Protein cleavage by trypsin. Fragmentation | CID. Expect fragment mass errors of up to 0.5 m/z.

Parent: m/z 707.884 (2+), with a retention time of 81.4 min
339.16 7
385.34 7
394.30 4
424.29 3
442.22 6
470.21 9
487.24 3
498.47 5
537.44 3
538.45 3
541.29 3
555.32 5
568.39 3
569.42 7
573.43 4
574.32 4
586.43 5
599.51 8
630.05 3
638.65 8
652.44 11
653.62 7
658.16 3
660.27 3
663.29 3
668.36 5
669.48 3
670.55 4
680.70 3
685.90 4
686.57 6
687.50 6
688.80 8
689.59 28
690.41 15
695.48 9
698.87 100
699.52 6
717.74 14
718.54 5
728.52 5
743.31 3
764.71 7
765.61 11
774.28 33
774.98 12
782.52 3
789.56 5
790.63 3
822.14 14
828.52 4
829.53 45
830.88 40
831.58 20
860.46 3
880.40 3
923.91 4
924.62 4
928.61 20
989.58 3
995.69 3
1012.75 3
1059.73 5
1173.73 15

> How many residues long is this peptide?
12 residues long.

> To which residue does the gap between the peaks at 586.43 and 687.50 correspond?
Spacing 101.07 -> threonine (T), residue mass 101.05.

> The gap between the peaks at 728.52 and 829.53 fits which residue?
The difference is 101.01, which corresponds to threonine (T), residue mass 101.05.

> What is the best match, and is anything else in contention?
1) QINMVTETITVR[Label:13C(6)15N(4)] (confidence 99%)

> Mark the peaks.
698.87 [precursor-H2O++], 829.53 [y7], 928.61 [y8], 1173.73 [y10], 470.21 [b4-NH3], 599.51 [y5], 385.34 [y3], 569.42 [b5-NH3], 339.16 [b3-NH3], 687.50 [b6], 586.43 [b5], 1059.73 [y9], 498.47 [y4], 728.52 [y6], 568.39 [b5-H2O], 487.24 [b4]

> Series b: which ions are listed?
b4, b5 and b6.

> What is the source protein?
DNA mismatch repair protein MutS (mutS, A6QGJ4), residues 185 to 196.

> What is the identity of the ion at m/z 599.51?
The ion y5 gives the peak at m/z 599.51; it corresponds to the last 5 residues (TITVR), charge 1+.

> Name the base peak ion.
m/z 698.87 represents precursor-H2O++, namely the whole peptide after loss of water.